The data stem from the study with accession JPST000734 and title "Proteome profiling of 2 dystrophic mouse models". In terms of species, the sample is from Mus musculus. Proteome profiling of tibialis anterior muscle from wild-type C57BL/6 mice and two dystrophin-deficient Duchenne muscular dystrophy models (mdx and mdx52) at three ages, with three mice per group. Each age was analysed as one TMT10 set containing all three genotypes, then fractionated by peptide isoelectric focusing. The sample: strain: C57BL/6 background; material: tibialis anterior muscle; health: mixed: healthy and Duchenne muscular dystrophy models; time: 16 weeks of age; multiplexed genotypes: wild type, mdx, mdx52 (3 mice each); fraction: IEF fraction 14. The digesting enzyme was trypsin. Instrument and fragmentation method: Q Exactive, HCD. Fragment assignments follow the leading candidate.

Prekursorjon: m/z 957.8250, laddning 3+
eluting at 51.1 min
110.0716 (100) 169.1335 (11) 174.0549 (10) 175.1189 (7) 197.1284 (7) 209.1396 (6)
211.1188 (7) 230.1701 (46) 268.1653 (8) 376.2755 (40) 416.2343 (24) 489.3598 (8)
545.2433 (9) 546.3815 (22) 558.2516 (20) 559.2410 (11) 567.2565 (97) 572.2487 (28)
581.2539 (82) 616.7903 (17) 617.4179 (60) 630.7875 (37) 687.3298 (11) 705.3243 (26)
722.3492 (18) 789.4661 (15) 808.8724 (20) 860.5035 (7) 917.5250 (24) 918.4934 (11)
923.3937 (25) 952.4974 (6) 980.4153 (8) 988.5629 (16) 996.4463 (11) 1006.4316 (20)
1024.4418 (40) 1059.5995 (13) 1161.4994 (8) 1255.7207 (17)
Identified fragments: 376.2755 = y1; 489.3598 = y2; 546.3815 = y3; 617.4179 = y4; 789.4661 = y6; 860.5035 = y7; 917.5250 = y8; 988.5629 = y9; 1059.5995 = y10; 1255.7207 = y12; 416.2343 = b2; 705.3243 = b5; 923.3937 = b6; 1024.4418 = b7; 1161.4994 = b8; 581.2539 = b8 2+; 630.7875 = b9 2+; 687.3298 = b10 2+; 808.8724 = b12 2+; 1006.4316 = b7-H2O; 572.2487 = b8-H2O 2+; 996.4463 = a7; 169.1335 = internal PV-CO; 197.1284 = internal PV; 268.1653 = internal PVA; 110.0716 = immonium H; 230.1701 = cleaved tag
Call: [TMT6plex]-ADSSDW[Dioxidation]THVLQDPVAAGAGDAGLK[TMT6plex] [90%]
Modifications: a TMT 6/10/11-plex tag on the N-terminus, dioxidation on W6 and a TMT 6/10/11-plex tag on K24
Error: +2.8 ppm
Share of listed intensity explained: 76%
Cleavages seen: 17 of 23
Taxon: Mus musculus
Measured neutral mass: 2870.453 Da